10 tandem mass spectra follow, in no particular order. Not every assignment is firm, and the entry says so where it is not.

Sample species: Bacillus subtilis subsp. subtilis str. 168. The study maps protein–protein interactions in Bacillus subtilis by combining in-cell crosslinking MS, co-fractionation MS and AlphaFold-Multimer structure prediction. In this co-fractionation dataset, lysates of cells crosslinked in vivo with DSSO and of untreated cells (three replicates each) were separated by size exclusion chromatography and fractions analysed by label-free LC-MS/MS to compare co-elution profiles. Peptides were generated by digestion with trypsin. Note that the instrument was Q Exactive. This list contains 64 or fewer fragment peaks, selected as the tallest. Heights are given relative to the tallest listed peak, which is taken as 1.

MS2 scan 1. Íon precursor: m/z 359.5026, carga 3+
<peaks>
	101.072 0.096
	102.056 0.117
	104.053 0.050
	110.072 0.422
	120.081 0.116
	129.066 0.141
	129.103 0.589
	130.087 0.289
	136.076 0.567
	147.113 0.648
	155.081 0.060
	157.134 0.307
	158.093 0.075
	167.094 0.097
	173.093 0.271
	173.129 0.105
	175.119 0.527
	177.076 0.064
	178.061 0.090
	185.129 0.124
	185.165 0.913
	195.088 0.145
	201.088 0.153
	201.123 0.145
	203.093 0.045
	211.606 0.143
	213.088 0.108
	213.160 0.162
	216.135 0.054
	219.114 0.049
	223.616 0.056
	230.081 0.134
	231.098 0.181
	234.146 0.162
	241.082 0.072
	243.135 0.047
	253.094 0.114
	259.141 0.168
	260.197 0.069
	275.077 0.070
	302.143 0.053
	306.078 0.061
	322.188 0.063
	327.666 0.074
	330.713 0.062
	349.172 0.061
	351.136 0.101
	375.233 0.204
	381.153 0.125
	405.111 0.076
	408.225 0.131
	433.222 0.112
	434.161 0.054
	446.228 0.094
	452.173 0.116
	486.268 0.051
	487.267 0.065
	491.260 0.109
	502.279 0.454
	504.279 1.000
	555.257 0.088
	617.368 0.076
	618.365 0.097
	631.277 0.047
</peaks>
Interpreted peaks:
y1+ +K: 147.113
y2+ +S: 234.146
y3+ +D: 349.172
y4+ +P: 446.228
y4++: 223.616
b2+ +AG: 129.066
b4+ +HD(+23.96): 405.111
b6+ +II: 631.277
y1-H2O+: 129.103
y1-NH3+: 130.087
y2-H2O+: 216.135
a2+: 101.072
imm(H): 110.072
Sequence: AGHDIIPDSK, carrying an aluminium ion in place of three protons (+23.958 Da) at an undetermined site
Confidence: fairly high
Lower-ranked matches: none in contention

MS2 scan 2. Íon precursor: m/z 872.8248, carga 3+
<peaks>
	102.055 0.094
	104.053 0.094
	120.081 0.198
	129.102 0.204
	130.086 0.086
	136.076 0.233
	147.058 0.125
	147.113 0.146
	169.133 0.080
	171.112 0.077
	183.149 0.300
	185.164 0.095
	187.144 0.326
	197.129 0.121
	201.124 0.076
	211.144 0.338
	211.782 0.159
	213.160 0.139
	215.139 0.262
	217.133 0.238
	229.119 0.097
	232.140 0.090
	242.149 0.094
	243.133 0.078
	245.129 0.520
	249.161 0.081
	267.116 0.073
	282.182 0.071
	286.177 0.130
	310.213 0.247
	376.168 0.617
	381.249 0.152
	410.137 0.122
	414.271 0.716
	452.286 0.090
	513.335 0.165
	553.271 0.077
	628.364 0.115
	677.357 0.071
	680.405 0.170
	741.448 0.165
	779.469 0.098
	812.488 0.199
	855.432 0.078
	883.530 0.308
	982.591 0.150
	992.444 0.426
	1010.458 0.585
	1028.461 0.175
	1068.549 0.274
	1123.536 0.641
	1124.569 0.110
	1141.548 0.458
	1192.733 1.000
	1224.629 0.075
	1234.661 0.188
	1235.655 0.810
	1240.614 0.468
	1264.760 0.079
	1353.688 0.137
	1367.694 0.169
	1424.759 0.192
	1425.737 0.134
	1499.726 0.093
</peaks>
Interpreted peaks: -
Sequence: unassigned

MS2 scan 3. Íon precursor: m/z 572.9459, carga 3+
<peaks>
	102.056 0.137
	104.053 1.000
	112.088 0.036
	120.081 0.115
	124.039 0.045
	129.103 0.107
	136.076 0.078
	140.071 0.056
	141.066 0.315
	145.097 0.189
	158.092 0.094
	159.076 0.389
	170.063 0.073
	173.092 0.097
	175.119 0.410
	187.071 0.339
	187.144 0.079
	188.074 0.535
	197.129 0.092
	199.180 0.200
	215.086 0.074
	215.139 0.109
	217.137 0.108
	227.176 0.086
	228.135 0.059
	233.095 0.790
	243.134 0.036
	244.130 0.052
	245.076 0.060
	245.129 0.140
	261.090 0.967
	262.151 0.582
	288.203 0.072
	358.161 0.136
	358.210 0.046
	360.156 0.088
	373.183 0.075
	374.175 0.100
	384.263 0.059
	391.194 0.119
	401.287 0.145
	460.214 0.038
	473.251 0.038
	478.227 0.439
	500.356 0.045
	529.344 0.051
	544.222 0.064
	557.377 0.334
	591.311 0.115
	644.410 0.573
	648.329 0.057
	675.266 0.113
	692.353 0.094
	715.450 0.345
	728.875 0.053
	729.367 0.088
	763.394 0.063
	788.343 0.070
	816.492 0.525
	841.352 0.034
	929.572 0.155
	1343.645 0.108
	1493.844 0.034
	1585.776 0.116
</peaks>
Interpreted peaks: -
Sequence: unassigned

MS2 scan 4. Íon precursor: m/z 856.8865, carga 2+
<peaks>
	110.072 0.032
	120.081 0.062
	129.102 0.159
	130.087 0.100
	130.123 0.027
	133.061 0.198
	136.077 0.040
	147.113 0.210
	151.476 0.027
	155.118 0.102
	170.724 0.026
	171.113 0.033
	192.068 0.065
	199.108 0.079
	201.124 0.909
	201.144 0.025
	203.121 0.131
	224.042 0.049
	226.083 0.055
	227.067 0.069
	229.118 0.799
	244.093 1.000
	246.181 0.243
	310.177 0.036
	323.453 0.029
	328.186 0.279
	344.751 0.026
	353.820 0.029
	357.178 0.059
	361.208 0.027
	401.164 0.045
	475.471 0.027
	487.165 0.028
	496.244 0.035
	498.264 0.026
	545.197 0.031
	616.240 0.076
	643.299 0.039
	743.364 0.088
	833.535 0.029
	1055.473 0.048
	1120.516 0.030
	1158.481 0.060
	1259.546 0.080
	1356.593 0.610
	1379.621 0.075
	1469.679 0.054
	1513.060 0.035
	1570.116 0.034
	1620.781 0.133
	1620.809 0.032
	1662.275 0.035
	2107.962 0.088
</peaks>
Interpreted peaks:
y1+ +K: 147.113
y2+ +Y: 310.177
y4+ +DA: 496.244
y5+ +F: 643.299
y9+: 1158.481
y10+ +T: 1259.546
y11+ +P: 1356.593
y12+ +L: 1469.679
b2+ +DQ: 244.093
b3+ +L: 357.178
y1-H2O+: 129.102
y1-NH3+: 130.087
b2-H2O+: 226.083
b2-NH3+: 227.067
imm(F): 120.081
imm(Y): 136.077
Sequence: DQLPTE(+14.02)DEQFDAYK
Confidence: very low
Lower-ranked matches: DQLPTEDE(+14.02)QFDAYK - very low; DQLPTED(+14.02)EQFDAYK - very low

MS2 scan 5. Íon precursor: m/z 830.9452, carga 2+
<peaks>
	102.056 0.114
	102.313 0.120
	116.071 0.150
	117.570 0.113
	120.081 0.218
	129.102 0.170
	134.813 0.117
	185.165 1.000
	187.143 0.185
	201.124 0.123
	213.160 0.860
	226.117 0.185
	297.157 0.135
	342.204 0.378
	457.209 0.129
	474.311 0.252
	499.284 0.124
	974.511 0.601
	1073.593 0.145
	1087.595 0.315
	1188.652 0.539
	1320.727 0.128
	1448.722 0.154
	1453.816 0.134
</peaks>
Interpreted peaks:
y4+: 474.311
y8+: 974.511
y9+ +I: 1087.595
y10+ +T: 1188.652
y12+ +EM: 1448.722
b2+ +VL: 213.160
b3+ +E: 342.204
a2+: 185.165
LS internal: 201.124
imm(E): 102.056
Sequence: VLEMTIE(+14.02)ELDLSVR
Confidence: very low
Lower-ranked matches: VLEMTIEE(+14.02)LDLSVR - very low; VLEMTIEELD(+14.02)LSVR - very low

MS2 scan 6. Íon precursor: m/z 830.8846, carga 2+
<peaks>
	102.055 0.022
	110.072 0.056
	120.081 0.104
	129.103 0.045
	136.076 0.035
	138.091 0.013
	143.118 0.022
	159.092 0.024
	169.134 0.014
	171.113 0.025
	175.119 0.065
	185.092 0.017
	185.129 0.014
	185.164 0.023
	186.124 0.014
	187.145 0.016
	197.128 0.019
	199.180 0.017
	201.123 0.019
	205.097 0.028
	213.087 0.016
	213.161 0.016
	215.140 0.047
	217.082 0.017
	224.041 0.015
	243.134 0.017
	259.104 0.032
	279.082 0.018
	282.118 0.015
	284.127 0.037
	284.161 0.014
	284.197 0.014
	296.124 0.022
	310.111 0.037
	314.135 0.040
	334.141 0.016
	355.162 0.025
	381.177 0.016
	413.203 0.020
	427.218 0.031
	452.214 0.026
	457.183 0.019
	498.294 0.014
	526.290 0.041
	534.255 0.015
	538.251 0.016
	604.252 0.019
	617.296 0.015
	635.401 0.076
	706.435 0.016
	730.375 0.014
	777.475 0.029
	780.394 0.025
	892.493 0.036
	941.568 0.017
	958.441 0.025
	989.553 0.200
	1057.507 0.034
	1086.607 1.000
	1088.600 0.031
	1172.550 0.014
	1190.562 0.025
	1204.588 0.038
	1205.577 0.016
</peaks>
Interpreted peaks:
y1+ +R: 175.119
y7+: 958.441
y8+ +V: 1057.507
y9+ +F: 1204.588
b3+ +N[+0.9840]GH: 310.111
b4+ +F: 457.183
b5+ +F: 604.252
a3+: 282.118
imm(H): 110.072
imm(F): 120.081
imm(Y): 136.076
Sequence: N[+0.9840]GHFFVFC[+71.0371]ADLYR
Confidence: very low
Lower-ranked matches: none in contention

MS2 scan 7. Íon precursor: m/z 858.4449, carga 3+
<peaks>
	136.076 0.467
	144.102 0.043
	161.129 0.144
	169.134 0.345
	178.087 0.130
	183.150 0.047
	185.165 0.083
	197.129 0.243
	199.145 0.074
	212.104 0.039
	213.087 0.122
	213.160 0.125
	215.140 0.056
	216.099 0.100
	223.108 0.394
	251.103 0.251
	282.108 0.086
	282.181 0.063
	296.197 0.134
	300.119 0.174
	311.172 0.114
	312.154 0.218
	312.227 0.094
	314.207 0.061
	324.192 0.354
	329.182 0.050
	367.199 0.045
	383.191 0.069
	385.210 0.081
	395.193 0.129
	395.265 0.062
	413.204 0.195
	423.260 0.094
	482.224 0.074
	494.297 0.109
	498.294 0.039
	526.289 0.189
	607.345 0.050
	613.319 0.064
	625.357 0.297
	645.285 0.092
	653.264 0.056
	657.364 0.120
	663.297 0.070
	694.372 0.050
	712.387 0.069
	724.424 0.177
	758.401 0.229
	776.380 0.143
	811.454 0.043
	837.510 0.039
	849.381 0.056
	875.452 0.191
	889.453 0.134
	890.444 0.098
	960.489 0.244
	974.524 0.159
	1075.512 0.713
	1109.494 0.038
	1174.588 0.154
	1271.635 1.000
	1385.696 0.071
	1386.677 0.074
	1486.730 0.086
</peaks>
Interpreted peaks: -
Sequence: not identified

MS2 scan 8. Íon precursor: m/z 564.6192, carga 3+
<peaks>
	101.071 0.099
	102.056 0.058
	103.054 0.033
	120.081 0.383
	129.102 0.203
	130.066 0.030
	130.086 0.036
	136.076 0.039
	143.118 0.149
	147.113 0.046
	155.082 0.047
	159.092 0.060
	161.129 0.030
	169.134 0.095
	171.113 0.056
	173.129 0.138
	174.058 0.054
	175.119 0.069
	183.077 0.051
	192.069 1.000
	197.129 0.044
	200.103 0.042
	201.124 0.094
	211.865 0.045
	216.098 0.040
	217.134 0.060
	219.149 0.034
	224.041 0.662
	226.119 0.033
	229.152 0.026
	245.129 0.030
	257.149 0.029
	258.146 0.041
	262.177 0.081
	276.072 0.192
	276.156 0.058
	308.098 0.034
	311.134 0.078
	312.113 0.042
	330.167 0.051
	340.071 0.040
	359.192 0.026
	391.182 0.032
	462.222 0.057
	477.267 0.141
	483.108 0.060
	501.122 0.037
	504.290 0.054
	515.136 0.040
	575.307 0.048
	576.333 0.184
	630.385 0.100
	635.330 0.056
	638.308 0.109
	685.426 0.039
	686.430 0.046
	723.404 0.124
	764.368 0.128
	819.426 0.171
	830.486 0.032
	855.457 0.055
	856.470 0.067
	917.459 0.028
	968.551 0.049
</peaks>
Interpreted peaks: -
Sequence: unknown

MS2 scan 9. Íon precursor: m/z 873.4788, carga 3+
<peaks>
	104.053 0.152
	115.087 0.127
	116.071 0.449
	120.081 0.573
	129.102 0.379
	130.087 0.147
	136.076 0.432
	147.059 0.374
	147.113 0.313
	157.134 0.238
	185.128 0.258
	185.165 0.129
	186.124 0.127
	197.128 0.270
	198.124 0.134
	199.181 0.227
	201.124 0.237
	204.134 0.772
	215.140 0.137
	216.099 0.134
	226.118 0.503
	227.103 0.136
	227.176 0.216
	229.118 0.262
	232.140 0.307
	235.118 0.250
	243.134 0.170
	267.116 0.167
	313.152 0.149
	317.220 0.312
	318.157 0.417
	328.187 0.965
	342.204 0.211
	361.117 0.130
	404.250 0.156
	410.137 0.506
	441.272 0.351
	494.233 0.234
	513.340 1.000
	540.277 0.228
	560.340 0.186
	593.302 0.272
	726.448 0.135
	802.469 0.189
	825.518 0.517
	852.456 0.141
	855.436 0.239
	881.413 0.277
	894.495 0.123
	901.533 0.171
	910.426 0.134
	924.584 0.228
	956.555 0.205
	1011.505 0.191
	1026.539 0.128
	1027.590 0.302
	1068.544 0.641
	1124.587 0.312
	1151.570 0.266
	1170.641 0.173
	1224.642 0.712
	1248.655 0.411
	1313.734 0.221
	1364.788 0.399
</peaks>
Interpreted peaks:
y1+ +K: 147.113
y2+ +G: 204.134
y3+ +I: 317.220
y5+ +PV: 513.340
y7+ +NV: 726.448
y8+ +V: 825.518
y9+ +V: 924.584
y13+: 1364.788
b2+ +AI: 185.128
b3+ +E(+14.02): 328.187
b4+ +I: 441.272
b9+: 1026.539
y1-H2O+: 129.102
y1-NH3+: 130.087
y2-H2O+: 186.124
a2+: 157.134
PQS internal: 313.152
ILD internal: 342.204
PQSQV internal: 540.277
Sequence: AIE(+14.02)ILDEEVDIPQSQVVNVPVIGK
Confidence: fairly high
Lower-ranked matches: none in contention
Order taken from the database: A1-I2, L5-V9, D10-I11, P12-Q15, N18-V19, P20-V21

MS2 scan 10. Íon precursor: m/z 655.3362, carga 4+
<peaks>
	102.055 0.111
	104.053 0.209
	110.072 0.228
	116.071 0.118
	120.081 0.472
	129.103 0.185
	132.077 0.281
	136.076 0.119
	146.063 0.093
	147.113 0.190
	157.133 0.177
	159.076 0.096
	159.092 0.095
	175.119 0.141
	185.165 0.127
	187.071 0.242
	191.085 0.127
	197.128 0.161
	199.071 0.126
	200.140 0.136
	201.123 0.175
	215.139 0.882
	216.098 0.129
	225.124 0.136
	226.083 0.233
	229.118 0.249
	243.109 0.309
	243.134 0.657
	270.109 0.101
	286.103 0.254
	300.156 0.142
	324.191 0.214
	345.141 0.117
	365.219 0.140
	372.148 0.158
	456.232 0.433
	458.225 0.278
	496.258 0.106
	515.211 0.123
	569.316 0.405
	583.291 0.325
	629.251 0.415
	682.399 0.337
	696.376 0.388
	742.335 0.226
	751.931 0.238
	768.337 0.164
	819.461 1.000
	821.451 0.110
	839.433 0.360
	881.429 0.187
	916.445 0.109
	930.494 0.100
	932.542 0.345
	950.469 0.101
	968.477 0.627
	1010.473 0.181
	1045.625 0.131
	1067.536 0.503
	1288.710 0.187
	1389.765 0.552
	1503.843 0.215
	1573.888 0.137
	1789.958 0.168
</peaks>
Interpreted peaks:
y1+ +R: 175.119
y4+ +GHS: 456.232
y5+ +L: 569.316
y6+ +L: 682.399
y7+ +H: 819.461
y8+ +I: 932.542
y9+ +L: 1045.625
y11+ +NE: 1288.710
y12+ +T: 1389.765
y13++ +L: 751.931
y14+ +A: 1573.888
y16+ +DT: 1789.958
b2+ +NQ: 243.109
b3+ +E: 372.148
b4+ +E(+14.02): 515.211
b5+ +N: 629.251
b6+ +I: 742.335
y17-NH3++: 930.494
b2-NH3+: 226.083
TNE internal: 345.141
E(+14.02)NIS internal: 458.225
imm(E): 102.055
imm(H): 110.072
Sequence: NQEE(+14.02)NISDTALTNELIHLLGHSR
Confidence: medium
Lower-ranked matches: NQE(+14.02)ENISDTALTNELIHLLGHSR - very low